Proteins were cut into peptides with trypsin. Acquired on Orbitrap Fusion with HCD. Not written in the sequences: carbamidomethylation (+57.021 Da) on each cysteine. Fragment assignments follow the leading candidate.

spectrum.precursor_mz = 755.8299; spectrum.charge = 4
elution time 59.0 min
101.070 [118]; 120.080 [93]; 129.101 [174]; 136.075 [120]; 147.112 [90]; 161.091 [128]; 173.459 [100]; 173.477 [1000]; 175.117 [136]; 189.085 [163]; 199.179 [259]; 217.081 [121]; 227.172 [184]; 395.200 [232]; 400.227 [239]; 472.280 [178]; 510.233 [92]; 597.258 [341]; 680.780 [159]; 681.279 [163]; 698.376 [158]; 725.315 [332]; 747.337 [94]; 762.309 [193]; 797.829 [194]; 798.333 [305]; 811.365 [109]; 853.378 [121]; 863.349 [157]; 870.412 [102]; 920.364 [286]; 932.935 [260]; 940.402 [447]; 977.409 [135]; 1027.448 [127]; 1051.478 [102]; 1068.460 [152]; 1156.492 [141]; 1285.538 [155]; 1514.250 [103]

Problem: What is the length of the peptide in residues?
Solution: A total of 25 residues.

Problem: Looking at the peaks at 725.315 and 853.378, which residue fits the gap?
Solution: Between the peaks lies a gap of 128.063, matching glutamine (Q), for which the residue mass is 128.059.

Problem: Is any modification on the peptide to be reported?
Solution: The answer is no.

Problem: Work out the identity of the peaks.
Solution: 175.117 (y1 +R); 395.200 (y3 +GY); 597.258 (y5 +SD); 725.315 (y6 +Q); 853.378 (y7 +Q); 940.402 (y8 +S); 1068.460 (y9 +Q); 217.081 (b2 +SE); 680.780 (b11(2+)); 762.309 (b12(2+) +Y); 797.829 (b13(2+) +A); 863.349 (b14(2+) +M); 920.364 (b15(2+) +N); 189.085 (a2); 101.070 (imm. Q); 120.080 (imm. F); 136.075 (imm. Y); 681.279 (b11(2+)+i); 798.333 (b13(2+)+i)

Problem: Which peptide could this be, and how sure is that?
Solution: SEETKDEHFEQYAMNLQSQQSDGYR
Estimated confidence: 99%
Not ruled out: nothing close

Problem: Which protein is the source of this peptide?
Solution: Bridging integrator 2-like protein (ROHU_033385, A0A498LAU9), residues 36 to 60 (shared; other genes: 1).

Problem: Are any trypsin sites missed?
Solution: missed=1; after K5.

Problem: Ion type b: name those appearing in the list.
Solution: b2, b11, b12, b13, b14 and b15.